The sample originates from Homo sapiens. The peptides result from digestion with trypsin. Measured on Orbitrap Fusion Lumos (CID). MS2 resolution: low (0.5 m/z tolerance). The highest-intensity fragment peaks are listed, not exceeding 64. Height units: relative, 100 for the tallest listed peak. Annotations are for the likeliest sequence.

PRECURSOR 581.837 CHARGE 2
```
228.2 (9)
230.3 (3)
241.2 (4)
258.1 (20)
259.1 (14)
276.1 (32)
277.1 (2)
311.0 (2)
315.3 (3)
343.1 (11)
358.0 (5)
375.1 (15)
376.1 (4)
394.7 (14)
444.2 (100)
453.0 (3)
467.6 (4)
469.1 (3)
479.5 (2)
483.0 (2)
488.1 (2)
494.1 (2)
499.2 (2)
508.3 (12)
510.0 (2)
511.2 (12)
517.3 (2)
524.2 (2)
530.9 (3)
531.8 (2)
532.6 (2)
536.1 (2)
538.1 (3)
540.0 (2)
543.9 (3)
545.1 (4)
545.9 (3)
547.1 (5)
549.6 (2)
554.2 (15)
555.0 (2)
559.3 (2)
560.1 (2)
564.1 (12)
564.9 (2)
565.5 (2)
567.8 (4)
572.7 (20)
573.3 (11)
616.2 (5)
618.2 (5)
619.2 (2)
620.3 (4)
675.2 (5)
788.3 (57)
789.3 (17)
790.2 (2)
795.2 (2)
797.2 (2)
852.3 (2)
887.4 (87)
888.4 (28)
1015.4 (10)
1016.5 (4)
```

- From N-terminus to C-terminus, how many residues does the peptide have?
  Length: 9 residues.

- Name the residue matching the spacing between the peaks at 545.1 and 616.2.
  It works out to 71.1, which fits alanine (A) (residue mass 71.0).

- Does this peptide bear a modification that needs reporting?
  Yes, the peptide is modified: a TMT 6/10/11-plex tag on the N-terminus.

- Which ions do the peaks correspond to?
  276.1 → y2 +QE
375.1 → y3 +V
545.1 → y5 +GL
616.2 → y6 +A
343.1 → b1 +[+229.1629]-L
547.1 → b3 +GF
618.2 → b4 +A
675.2 → b5 +G
788.3 → b6 +L
887.4 → b7 +V
1015.4 → b8 +Q
358.0 → y3-NH3
315.3 → a1
572.7 → precursor-H2O++
376.1 → y3 iso1
619.2 → b4 iso1
789.3 → b6 iso1
888.4 → b7 iso1
1016.5 → b8 iso1

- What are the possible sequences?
  * [+229.1629]-LGFAGLVQE 99%

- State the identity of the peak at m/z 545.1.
  Identity of m/z 545.1: y5 - the last 5 residues (GLVQE), charge 1+.